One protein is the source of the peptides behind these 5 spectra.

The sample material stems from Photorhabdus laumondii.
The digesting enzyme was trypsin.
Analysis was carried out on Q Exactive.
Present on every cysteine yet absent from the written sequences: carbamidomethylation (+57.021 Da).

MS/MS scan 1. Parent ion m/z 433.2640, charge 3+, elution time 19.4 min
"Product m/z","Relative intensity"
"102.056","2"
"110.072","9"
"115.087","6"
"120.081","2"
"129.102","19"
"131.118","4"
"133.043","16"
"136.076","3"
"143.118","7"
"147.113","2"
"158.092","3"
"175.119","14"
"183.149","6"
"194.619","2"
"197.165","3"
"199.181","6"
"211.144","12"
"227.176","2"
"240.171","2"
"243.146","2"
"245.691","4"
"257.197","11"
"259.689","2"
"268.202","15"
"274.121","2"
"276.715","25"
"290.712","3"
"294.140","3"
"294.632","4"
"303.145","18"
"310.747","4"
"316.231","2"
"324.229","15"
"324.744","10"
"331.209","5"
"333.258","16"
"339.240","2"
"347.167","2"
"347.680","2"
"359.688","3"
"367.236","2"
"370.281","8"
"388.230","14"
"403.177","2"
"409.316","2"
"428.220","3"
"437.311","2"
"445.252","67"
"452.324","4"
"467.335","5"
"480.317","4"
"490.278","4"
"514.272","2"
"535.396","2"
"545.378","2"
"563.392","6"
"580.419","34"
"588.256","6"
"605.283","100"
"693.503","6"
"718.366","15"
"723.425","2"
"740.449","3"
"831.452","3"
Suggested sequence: KKPLLICGGGVR (99%)
Matched peaks:
b(2)²⁺: 129.10
imm(C(cam)): 133.04
y(1)-NH3: 158.09
y(1): 175.12
PL-CO internal: 183.15
y(4)²⁺: 194.62
LL-CO internal: 199.18
PL internal: 211.14
LL internal: 227.18
b(2)-NH3: 240.17
b(2): 257.20
IC internal: 274.12
b(5)²⁺: 290.71
y(6)-NH3²⁺: 294.63
y(6)²⁺: 303.15
PLL internal: 324.23
y(3): 331.21
KPL internal: 339.24
y(7)²⁺: 359.69
y(4): 388.23
PLLI internal: 437.31
y(5): 445.25
KPLL internal: 452.32
b(4): 467.34
b(5)-NH3: 563.39
b(5): 580.42
y(6)-NH3: 588.26
y(6): 605.28
b(6): 693.50
y(7): 718.37
y(8): 831.45

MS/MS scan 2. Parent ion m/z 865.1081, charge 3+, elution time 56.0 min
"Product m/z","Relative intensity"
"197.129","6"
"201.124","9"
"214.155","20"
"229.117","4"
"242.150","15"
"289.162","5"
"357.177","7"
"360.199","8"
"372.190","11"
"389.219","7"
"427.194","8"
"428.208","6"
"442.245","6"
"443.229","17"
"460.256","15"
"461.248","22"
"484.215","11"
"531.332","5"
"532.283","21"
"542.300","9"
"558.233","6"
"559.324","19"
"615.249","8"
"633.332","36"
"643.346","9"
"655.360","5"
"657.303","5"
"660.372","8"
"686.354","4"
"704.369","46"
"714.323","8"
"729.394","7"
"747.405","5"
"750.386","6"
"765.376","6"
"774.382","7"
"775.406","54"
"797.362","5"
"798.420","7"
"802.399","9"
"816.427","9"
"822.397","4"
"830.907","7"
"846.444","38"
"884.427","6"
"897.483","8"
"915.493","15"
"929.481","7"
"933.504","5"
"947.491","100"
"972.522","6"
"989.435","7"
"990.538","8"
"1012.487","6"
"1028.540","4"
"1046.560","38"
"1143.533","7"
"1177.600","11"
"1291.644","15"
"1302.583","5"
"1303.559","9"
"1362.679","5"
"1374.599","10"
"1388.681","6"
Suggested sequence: QIFAVTSSVGPGSANMVTAAATATANR (99%)
Matched peaks:
VT internal: 201.12
a(2): 214.16
b(2): 242.15
y(2): 289.16
y(3): 360.20
b(3)-NH3: 372.19
b(3): 389.22
PGSAN internal: 427.19
b(4)-H2O: 442.25
b(4)-NH3: 443.23
b(4): 460.26
y(4): 461.25
a(5): 531.33
y(5): 532.28
b(5)-NH3: 542.30
PGSANM internal: 558.23
b(5): 559.32
y(6): 633.33
b(6)-NH3: 643.35
b(6): 660.37
y(7)-H2O: 686.35
y(7): 704.37
b(7)-H2O: 729.39
b(7): 747.41
y(8): 775.41
y(17)²⁺: 802.40
b(8)-H2O: 816.43
y(18)-NH3²⁺: 822.40
y(18)²⁺: 830.91
y(9): 846.44
b(9)-H2O: 915.49
y(10)-H2O: 929.48
b(9): 933.50
y(10): 947.49
b(10)-H2O: 972.52
y(11)-H2O: 1028.54
y(11): 1046.56
y(12): 1177.60
y(13): 1291.64
y(14): 1362.68

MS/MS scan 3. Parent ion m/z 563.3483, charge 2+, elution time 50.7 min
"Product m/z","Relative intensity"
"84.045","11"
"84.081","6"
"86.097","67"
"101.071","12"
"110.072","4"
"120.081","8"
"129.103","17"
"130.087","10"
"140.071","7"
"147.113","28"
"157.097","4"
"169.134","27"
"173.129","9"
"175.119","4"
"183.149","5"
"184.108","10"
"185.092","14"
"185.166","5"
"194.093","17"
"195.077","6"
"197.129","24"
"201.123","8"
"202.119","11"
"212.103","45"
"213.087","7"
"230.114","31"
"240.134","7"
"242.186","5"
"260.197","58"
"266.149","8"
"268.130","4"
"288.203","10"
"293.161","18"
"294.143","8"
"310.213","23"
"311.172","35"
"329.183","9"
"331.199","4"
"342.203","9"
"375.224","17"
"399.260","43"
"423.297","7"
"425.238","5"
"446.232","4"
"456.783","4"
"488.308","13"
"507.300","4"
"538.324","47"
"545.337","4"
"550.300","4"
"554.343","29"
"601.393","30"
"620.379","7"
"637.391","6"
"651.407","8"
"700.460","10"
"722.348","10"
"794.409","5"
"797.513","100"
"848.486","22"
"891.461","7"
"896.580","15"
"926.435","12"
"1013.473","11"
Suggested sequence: QTVPVLIDIK (99%)
Matched peaks:
imm(Q-NH3): 84.05
imm(K-NH3): 84.08
imm(L/I): 86.10
a(1): 101.07
y(1)-H2O: 129.10
y(1)-NH3: 130.09
y(1): 147.11
VP-CO internal: 169.13
TV-CO internal: 173.13
VP internal: 197.13
TV internal: 201.12
a(2): 202.12
b(2)-H2O: 212.10
b(2)-NH3: 213.09
b(2): 230.11
y(2)-H2O: 242.19
y(2): 260.20
PVL internal: 310.21
b(3)-H2O: 311.17
b(3): 329.18
LID internal: 342.20
y(3): 375.22
y(7)²⁺: 399.26
PVLI internal: 423.30
y(4): 488.31
PVLID internal: 538.32
parent-H2O²⁺: 554.34
y(5): 601.39
b(6)-H2O: 620.38
PVLIDI internal: 651.41
y(6): 700.46
y(7): 797.51
b(8)-H2O: 848.49
y(8): 896.58

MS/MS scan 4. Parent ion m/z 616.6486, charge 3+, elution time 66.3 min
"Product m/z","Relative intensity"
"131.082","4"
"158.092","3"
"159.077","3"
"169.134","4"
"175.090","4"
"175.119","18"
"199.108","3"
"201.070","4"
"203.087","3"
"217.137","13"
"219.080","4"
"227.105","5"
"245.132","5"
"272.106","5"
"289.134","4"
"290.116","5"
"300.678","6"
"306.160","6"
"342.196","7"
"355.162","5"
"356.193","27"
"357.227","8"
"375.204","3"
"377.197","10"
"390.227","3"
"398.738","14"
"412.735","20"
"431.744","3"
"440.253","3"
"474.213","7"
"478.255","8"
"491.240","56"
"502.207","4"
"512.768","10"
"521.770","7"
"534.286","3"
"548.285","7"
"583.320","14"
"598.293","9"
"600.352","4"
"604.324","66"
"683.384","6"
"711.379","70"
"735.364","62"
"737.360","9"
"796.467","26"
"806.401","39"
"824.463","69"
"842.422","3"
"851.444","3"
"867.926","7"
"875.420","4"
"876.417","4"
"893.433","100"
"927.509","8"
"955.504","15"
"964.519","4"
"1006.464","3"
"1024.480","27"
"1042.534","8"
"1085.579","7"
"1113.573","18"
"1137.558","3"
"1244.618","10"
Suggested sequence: ISRPEQLMSAMINAMR (99%)
Matched peaks:
SA-CO internal: 131.08
y(1)-NH3: 158.09
SA internal: 159.08
AM-CO internal: 175.09
y(1): 175.12
PE-CO internal: 199.11
MS-H2O internal: 201.07
AM internal: 203.09
LM-CO internal: 217.14
MS internal: 219.08
PE internal: 227.11
LM internal: 245.13
MSA-H2O internal: 272.11
y(2)-NH3: 289.13
MSA internal: 290.12
y(2): 306.16
PEQ internal: 355.16
b(6)²⁺: 356.19
b(3): 357.23
y(3): 377.20
b(7)²⁺: 412.74
y(4)-NH3: 474.21
b(8)²⁺: 478.26
y(4): 491.24
b(9)-H2O²⁺: 512.77
b(9)²⁺: 521.77
b(10)-H2O²⁺: 548.29
b(5): 583.32
y(5): 604.32
a(6): 683.38
b(6): 711.38
y(6): 735.36
y(13)-H2O²⁺: 737.36
a(7): 796.47
y(7): 806.40
b(7): 824.46
y(15)²⁺: 867.93
y(8)-H2O: 875.42
y(8)-H2O+i: 876.42
y(8): 893.43
a(8): 927.51
b(8): 955.50
y(9)-H2O: 1006.46
y(9): 1024.48
b(9): 1042.53
a(10): 1085.58
b(10): 1113.57
y(10): 1137.56
b(11): 1244.62

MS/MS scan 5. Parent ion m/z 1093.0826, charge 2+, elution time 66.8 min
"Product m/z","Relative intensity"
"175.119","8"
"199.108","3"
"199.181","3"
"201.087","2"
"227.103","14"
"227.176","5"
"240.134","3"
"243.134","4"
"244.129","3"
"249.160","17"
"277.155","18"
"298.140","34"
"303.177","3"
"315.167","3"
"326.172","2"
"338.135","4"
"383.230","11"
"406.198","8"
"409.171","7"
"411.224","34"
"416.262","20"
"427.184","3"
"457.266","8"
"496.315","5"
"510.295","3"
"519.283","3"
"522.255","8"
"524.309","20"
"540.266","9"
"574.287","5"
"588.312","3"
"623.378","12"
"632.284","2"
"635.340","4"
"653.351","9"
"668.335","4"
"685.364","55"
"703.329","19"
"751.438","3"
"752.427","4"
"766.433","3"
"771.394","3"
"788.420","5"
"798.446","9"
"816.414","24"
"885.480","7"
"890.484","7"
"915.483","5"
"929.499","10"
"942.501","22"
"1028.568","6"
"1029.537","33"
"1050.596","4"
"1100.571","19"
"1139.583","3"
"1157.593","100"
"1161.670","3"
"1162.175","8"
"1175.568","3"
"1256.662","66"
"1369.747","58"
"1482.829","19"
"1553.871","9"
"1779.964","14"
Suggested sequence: YLEPEAIIVGASGSLPGDLQR (99%)
Matched peaks:
y(1): 175.12
EP-CO internal: 199.11
II-CO internal: 199.18
EA internal: 201.09
EP internal: 227.10
II internal: 227.18
LE internal: 243.13
a(2): 249.16
b(2): 277.16
PEA internal: 298.14
y(2): 303.18
VGAS internal: 315.17
b(3): 406.20
PEAI internal: 411.22
y(3): 416.26
EPEA internal: 427.18
PEAII internal: 524.31
y(5): 588.31
PEAIIV internal: 623.38
y(6)-NH3: 668.34
y(6): 685.36
b(6): 703.33
a(7): 788.42
y(7): 798.45
b(7): 816.41
y(8): 885.48
y(18)²⁺: 890.48
b(8): 929.50
y(9): 942.50
b(9): 1028.57
y(10): 1029.54
y(11): 1100.57
y(12)-H2O: 1139.58
y(12): 1157.59
y(13): 1256.66
y(14): 1369.75
y(15): 1482.83
y(16): 1553.87
y(18): 1779.96

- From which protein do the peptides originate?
  3D-(3,5/4)-trihydroxycyclohexane-1,2-dione acylhydrolase (Decyclizing) (iolD, A0A6L9JGZ5).

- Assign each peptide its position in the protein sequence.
  QIFAVTSSVGPGSANMVTAAATATANR (88-114), ISRPEQLMSAMINAMR (161-176), KKPLLICGGGVR (235-246), YLEPEAIIVGASGSLPGDLQR (433-453), QTVPVLIDIK (595-604).

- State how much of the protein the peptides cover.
  86 of the 649 residues, or 13%.